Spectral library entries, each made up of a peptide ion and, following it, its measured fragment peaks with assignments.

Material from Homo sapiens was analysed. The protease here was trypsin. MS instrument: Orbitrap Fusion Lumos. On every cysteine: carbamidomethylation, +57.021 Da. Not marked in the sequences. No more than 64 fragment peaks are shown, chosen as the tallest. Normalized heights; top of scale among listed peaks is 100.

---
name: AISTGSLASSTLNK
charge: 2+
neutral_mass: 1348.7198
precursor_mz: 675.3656
mz: [120.080, 129.102, 136.076, 143.082, 147.112, 157.133, 161.092, 169.254, 171.076, 171.113, 173.131, 175.120, 185.129, 189.087, 228.099, 254.152, 261.157, 272.162, 299.136, 315.130, 317.146, 355.200, 374.239, 386.169, 410.209, 428.220, 454.234, 475.291, 481.242, 499.250, 517.262, 562.326, 565.298, 574.804, 627.329, 649.357, 720.393, 756.364, 833.479, 838.357, 885.620, 889.931, 898.438, 920.514, 937.439, 959.532, 961.365, 977.535, 1078.585, 1129.138, 1129.606, 1130.599, 1147.599, 1165.615, 1165.887]
intensity: [4, 9, 2, 7, 6, 100, 4, 3, 5, 3, 3, 4, 36, 5, 8, 7, 14, 13, 5, 4, 4, 7, 6, 4, 4, 4, 3, 8, 8, 7, 7, 10, 7, 4, 4, 34, 56, 5, 29, 6, 4, 4, 4, 22, 5, 4, 5, 52, 28, 4, 4, 6, 9, 81, 5]
annotation: [null, "y1-18", null, null, "y1", "a2", "int(ST-28)", null, "int(ST-18)", null, null, null, "b2", "int(ST)", null, "b3-18", "y2", "b3", null, null, null, "b4-18", "y3", null, null, null, null, "y4", null, "b6-18", "b6", "y5", null, "y12-17^2+", null, "y6", "y7", null, "y8", null, null, null, null, "y9", null, "y10-18", null, "y10", "y11", null, null, null, "y12-18", "y12", null]
Certainty: confident, 99%